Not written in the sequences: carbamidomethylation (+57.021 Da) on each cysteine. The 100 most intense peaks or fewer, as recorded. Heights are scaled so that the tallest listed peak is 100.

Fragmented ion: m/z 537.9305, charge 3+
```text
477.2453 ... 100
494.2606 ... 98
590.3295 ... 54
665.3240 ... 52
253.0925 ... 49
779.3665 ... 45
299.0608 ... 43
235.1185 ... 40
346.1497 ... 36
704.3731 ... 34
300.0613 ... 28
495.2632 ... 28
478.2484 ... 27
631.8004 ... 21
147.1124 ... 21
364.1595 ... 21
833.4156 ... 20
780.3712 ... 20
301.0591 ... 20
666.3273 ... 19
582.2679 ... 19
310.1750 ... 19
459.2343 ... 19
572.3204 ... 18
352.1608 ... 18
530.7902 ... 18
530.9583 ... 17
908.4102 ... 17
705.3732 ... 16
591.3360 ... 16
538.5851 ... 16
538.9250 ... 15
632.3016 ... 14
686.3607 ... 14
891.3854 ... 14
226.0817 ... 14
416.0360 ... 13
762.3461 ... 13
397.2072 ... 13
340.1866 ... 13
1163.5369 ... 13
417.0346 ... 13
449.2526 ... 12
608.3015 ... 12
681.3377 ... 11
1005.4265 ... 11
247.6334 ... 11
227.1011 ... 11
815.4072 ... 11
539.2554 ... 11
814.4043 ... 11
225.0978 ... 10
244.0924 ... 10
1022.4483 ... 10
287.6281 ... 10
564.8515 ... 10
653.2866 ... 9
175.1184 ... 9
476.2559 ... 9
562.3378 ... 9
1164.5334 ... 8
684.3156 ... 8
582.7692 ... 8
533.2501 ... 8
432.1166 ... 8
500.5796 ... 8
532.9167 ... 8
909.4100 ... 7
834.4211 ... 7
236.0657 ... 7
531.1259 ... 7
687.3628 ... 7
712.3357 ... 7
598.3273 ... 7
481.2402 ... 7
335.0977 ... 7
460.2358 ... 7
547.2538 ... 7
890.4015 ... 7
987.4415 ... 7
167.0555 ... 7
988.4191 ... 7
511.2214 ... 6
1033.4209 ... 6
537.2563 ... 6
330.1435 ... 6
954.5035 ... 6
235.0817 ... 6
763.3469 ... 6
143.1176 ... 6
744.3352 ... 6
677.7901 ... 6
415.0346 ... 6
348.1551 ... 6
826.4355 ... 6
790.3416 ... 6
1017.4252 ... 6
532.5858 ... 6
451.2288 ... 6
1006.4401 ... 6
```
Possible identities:
1. HPEIINENGNPSYK	99%
Formula: C70H106N20O24 | Matched intensity: 60% | Bonds covered: 12 of 13 | Protein: Thioredoxin domain-containing protein 12 (TXNDC12, O95881) | Species: Homo sapiens | Precursor neutral mass: 1610.770 Da | Order taken from the database: H1-P2
Peak assignments:
  147.1124 y1
  310.1750 y2
  397.2072 y3
  494.2606 y4
  247.6334 y4^2
  608.3015 y5
  665.3240 y6
  779.3665 y7
  908.4102 y8
  1022.4483 y9
  235.1185 b2
  364.1595 b3
  477.2453 b4
  590.3295 b5
  704.3731 b6
  833.4156 b7
  762.3461 y7-17
  890.4015 y8-18
  891.3854 y8-17
  1005.4265 y9-17
  346.1497 b3-18
  459.2343 b4-18
  572.3204 b5-18
  686.3607 b6-18
  815.4072 b7-18
  987.4415 b9-17
  449.2526 a4
  226.0817 int(NE-18)
  227.1011 int(PE)
  244.0924 int(NE)
  330.1435 int(PSY-18)
  340.1866 int(PEI)
  348.1551 int(PSY)
  460.2358 b4-18 M+1
  478.2484 b4 M+1
  495.2632 y4 M+1
  591.3360 b5 M+1
  666.3273 y6 M+1
  687.3628 b6-18 M+1
  705.3732 b6 M+1
  763.3469 y7-17 M+1
  780.3712 y7 M+1
  834.4211 b7 M+1
  909.4100 y8 M+1

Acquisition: Sample origin: Homo sapiens. Frag. method: HCD.